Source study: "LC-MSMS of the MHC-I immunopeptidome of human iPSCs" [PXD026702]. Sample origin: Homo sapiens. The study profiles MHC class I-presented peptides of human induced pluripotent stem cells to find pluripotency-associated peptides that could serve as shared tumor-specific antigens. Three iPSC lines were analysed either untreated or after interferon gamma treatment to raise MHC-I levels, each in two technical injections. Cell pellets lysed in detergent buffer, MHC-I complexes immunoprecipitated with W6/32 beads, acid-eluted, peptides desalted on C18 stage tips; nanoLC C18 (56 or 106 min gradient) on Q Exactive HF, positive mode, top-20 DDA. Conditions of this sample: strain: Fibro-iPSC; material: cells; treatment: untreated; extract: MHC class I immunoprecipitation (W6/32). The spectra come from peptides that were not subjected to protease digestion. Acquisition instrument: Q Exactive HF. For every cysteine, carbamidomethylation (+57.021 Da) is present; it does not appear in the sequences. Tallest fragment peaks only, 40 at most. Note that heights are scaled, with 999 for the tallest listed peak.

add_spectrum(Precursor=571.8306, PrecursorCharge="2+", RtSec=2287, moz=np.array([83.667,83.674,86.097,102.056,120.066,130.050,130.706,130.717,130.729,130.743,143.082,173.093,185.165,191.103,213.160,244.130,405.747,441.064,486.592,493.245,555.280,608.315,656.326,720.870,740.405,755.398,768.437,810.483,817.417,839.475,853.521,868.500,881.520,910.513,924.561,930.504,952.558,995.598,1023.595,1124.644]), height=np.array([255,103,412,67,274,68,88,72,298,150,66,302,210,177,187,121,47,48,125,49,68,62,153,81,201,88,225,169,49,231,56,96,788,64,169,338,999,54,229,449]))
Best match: IVIERGAAAAAT
Match confidence: 99%
Runners-up: -
Elemental formula: C49H87N15O16; Theoretical neutral mass: 1141.6455 Da; Mass error: +1.0 ppm; Bonds covered: 6 of 11; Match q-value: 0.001; Species: Homo sapiens
Ions assigned: 86.097 (L/I immonium) | 102.056 (y1-H2O) | 120.066 (y1) | 143.082 (internal-AA) | 173.093 (y2-H2O) | 185.165 (a2) | 191.103 (y2) | 213.160 (b2) | 244.130 (y3-H2O) | 405.747 (b8++) | 810.483 (b8) | 817.417 (y9) | 853.521 (a9) | 881.520 (b9) | 924.561 (a10) | 930.504 (y10) | 952.558 (b10) | 995.598 (a11) | 1023.595 (b11)